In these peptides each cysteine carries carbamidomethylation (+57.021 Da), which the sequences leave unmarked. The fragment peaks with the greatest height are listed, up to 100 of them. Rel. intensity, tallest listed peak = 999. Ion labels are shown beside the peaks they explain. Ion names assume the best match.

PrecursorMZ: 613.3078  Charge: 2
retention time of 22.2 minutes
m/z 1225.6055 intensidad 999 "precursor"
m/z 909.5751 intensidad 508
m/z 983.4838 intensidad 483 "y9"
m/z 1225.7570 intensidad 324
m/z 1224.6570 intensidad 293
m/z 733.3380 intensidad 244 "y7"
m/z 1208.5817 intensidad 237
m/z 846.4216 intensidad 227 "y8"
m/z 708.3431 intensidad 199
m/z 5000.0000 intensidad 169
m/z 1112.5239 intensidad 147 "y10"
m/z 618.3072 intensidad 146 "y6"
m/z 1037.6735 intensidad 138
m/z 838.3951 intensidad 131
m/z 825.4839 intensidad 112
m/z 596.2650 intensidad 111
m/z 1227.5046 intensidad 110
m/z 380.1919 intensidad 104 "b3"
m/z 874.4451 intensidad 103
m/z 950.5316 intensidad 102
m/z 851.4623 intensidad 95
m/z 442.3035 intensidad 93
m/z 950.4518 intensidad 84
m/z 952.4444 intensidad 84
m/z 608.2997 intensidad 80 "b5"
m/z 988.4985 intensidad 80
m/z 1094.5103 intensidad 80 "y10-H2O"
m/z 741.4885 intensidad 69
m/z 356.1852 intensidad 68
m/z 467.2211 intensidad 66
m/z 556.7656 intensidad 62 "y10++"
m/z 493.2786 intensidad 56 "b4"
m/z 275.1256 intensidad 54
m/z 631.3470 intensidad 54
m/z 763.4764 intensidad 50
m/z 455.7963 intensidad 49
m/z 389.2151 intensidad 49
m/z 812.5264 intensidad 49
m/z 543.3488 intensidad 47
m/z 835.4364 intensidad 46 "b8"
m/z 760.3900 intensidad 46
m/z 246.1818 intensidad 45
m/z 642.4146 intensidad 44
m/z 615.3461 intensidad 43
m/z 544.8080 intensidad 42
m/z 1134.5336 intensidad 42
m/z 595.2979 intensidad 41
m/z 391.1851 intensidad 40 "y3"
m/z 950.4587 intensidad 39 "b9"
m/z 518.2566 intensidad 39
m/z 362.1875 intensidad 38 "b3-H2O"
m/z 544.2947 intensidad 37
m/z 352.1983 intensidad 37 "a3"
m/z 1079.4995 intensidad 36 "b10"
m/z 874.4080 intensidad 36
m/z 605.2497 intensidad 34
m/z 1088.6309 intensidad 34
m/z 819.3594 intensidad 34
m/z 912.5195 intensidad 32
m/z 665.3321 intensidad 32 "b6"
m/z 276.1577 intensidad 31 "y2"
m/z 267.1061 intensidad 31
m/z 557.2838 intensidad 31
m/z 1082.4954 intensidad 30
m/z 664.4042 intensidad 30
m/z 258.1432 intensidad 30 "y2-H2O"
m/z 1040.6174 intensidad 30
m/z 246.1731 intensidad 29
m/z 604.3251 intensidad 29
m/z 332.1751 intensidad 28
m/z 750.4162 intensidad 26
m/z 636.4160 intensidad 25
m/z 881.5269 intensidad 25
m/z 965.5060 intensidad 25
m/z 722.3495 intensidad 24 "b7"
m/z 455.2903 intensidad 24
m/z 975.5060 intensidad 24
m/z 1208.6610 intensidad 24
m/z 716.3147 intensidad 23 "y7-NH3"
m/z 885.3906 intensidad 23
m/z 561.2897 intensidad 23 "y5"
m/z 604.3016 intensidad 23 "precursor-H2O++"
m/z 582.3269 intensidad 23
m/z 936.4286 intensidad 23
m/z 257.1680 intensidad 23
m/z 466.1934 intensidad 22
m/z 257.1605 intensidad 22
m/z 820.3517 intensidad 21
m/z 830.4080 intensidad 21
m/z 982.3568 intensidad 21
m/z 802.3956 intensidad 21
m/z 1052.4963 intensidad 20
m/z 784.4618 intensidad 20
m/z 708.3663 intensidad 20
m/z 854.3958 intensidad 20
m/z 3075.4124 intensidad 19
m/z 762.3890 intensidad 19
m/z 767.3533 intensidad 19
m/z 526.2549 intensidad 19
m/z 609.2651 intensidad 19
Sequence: IEHIDGGLDEK, probability 99%
Mods: none
Elemental formula: C52H84N14O20
Calculated monoisotopic mass: 1224.5986 Da
Error: +2.0 ppm
Cleavages seen: 10 of 10
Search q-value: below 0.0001
Order not shown by the fragments: none

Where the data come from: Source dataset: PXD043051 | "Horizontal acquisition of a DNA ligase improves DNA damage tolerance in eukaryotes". Biological source: Adineta vaga. The sample: material: whole animal soluble protein extract. Digest: trypsin. Spectra were acquired on timsTOF Pro.